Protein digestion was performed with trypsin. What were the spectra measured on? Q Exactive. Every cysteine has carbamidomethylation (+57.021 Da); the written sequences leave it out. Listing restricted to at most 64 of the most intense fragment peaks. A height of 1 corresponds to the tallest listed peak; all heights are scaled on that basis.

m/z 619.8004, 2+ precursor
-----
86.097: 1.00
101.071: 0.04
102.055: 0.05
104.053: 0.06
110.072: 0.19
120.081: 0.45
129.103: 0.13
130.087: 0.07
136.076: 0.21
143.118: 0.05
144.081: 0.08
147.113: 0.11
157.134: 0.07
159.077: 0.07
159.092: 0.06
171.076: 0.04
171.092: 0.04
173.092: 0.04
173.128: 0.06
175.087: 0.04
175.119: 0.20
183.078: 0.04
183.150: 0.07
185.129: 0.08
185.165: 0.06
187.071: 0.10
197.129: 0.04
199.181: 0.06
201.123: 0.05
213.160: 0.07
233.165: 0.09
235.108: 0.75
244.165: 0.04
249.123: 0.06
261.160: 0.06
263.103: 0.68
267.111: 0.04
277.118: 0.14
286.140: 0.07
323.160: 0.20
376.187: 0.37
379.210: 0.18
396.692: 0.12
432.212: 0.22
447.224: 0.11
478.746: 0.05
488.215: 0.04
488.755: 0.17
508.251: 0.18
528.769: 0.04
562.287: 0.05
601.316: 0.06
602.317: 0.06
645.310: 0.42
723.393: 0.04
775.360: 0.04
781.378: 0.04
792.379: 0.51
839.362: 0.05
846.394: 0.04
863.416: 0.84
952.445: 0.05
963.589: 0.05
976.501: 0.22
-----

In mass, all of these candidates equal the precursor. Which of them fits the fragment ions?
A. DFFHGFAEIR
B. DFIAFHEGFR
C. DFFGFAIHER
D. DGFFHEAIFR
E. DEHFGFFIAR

Option B: DFIAFHEGFR.

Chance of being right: 99%
Peak identities:
175.119	y1
379.210	y3
508.251	y4
645.310	y5
323.160	y5 2+
792.379	y6
396.692	y6 2+
863.416	y7
432.212	y7 2+
976.501	y8
488.755	y8 2+
562.287	y9 2+
263.103	b2
376.187	b3
447.224	b4
775.360	y6-NH3
846.394	y7-NH3
235.108	a2
157.134	int(IA-CO)
159.077	int(EG-CO)
185.129	int(IA)
187.071	int(EG)
233.165	int(FI-CO)
261.160	int(FI)
267.111	int(HE)
86.097	Imm-L/I
102.055	Imm-E
110.072	Imm-H
120.081	Imm-F